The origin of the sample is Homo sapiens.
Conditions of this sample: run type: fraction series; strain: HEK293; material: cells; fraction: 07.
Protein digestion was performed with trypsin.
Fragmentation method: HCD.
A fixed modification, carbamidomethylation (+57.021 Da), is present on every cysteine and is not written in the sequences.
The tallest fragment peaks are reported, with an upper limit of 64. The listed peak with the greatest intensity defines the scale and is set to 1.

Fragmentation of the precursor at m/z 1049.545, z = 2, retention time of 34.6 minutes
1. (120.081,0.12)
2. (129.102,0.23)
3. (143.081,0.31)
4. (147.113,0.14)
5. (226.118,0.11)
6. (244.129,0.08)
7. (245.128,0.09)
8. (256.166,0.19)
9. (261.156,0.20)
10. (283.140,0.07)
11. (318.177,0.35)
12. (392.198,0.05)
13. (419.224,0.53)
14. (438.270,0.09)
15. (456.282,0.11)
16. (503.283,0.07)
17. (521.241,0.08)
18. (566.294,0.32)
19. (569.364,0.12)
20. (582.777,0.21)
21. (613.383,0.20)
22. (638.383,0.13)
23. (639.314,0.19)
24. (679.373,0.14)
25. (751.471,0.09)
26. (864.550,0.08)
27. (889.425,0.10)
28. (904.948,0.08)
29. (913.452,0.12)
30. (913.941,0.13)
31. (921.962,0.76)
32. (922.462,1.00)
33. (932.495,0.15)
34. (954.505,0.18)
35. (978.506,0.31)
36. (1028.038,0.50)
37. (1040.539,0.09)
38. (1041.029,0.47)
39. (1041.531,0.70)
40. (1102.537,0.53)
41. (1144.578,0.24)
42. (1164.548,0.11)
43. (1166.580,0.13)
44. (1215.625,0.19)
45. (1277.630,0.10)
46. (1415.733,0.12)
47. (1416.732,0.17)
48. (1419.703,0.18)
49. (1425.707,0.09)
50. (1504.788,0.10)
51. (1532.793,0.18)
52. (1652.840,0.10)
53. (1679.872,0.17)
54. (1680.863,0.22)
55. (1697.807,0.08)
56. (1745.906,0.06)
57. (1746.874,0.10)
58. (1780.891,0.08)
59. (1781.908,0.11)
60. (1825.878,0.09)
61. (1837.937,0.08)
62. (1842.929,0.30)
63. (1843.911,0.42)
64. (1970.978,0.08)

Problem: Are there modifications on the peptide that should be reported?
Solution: Yes, record carbamylation on the N-terminus.

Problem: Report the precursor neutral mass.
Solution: By the relation M = (m/z − 1.00728) × 2, M is 2097.075 Da.

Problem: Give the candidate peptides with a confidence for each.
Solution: (carb)-VLPFFERPDFQLFTGNK [high]

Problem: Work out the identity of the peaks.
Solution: 120.08 -> F immonium, 129.10 -> y1-H2O, 143.08 -> b1, 147.11 -> y1, 244.13 -> y2-NH3, 245.13 -> int(PF), 256.17 -> b2, 261.16 -> y2, 318.18 -> y3, 392.20 -> int(PFF), 419.22 -> y4, 521.24 -> int(PFFE), 566.29 -> y5, 679.37 -> y6, 913.45 -> y15-NH3++, 921.96 -> y15++, 922.46 -> y15++ 13C, 932.50 -> b7, 954.51 -> y8, 978.51 -> y16++, 1040.54 -> p-H2O++, 1041.03 -> p-NH3++, 1041.53 -> p-NH3++ 13C, 1144.58 -> b9, 1166.58 -> y10, 1419.70 -> b11, 1504.79 -> a12, 1532.79 -> b12, 1679.87 -> b13, 1680.86 -> b13 13C, 1780.89 -> b14, 1781.91 -> b14 13C, 1825.88 -> y15-NH3, 1837.94 -> b15, 1842.93 -> y15

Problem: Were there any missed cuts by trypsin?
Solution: Zero missed sites.

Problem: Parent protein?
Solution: ERO1-like protein alpha (ERO1A, Q96HE7), residues 318 to 334.